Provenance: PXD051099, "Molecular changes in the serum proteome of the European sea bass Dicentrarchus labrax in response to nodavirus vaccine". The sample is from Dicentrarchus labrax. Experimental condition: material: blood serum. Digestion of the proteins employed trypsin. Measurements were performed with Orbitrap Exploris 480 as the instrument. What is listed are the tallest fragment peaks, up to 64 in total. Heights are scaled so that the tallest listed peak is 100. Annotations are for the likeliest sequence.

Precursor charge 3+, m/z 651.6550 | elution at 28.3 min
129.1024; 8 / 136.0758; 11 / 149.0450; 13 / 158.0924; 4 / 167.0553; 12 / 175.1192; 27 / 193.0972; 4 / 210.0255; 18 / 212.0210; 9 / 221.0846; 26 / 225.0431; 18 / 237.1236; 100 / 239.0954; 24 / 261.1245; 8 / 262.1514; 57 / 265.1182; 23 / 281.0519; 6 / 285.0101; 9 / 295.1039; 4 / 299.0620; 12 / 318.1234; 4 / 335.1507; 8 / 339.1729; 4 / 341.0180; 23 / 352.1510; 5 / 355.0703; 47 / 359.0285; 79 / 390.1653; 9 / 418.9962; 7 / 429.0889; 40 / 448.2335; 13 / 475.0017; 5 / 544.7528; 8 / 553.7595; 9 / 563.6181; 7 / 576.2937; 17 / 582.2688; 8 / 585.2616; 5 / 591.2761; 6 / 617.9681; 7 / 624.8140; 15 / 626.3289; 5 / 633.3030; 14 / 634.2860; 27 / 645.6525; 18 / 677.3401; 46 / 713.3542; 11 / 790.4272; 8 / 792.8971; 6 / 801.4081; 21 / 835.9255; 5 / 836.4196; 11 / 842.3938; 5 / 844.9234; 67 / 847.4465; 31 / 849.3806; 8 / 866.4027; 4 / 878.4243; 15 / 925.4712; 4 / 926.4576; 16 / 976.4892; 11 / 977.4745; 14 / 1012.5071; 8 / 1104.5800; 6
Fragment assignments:
* 175.1192 = y1
* 335.1507 = y2
* 448.2335 = y3
* 576.2937 = y4
* 677.3401 = y5
* 339.1729 = y5^2
* 790.4272 = y6
* 847.4465 = y7
* 976.4892 = y8
* 1104.5800 = y9
* 801.4081 = y13^2
* 844.9234 = y14^2
* 563.6181 = y14^3
* 926.4576 = y15^2
* 265.1182 = b2
* 352.1510 = b3
* 849.3806 = b7
* 977.4745 = b8
* 553.7595 = b9^2
* 582.2688 = b10^2
* 158.0924 = y1-NH3
* 318.1234 = y2-NH3
* 792.8971 = y13-NH3^2
* 835.9255 = y14-H2O^2
* 836.4196 = y14-NH3^2
* 544.7528 = b9-H2O^2
* 237.1236 = a2
* 645.6525 = precursor-H2O^3
* 626.3289 = int. PREDK
* 136.0758 = Imm-Y
Sequence: TYSPREDKEGLTQIC(cam)R
Certainty: almost certain
Not ruled out: n/a
Mods: carbamidomethylation on C15; Molecular formula: C81H133N25O29S; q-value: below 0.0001; Observed mass: 1951.943 Da